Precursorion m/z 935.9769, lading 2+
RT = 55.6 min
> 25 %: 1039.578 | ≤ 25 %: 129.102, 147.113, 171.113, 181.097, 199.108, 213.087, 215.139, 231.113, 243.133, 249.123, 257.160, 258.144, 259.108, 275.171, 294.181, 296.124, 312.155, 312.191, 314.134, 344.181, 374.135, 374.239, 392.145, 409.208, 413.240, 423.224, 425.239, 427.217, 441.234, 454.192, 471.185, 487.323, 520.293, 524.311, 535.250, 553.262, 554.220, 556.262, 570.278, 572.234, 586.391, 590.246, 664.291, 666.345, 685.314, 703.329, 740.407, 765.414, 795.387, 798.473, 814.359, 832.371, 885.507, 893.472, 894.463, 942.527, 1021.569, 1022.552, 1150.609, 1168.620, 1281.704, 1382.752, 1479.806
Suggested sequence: EFDPTLEPGSPDVIVQK - 99%
Mods: none
Precursor error: +1.7 ppm
Explained intensity: 85%
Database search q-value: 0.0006
Observed mass: 1869.939 Da
Interpreted peaks: 129.102: y1-H2O; 147.113: y1; 171.113: int(PT-CO); 181.097: int(PT-H2O); 199.108: int(PT); 213.087: int(DP); 215.139: int(TL); 243.133: int(LE); 249.123: a2; 257.160: y2-H2O; 258.144: y2-NH3; 259.108: b2-H2O; 275.171: y2; 294.181: int(PTL-H2O); 296.124: int(DPT-H2O); 312.155: int(PDV); 312.191: int(PTL); 314.134: int(DPT); 344.181: int(TLE); 374.135: b3-H2O; 374.239: y3; 392.145: b3; 425.239: int(PDVI); 427.217: int(DPTL); 441.234: int(PTLE); 454.192: int(PGSPD); 471.185: b4-H2O; 487.323: y4; 520.293: y10++; 524.311: int(PDVIV); 553.262: int(PGSPDV); 572.234: b5-H2O; 586.391: y5; 590.246: b5; 685.314: b6-H2O; 703.329: b6; 740.407: y14++; 798.473: y7; 814.359: b7-H2O; 832.371: b7; 885.507: y8; 942.527: y9; 1021.569: y10-H2O; 1022.552: y10-NH3; 1039.578: y10; 1150.609: y11-H2O; 1168.620: y11; 1281.704: y12; 1382.752: y13; 1479.806: y14

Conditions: Cleaved with trypsin. Precursor fragmentation: HCD.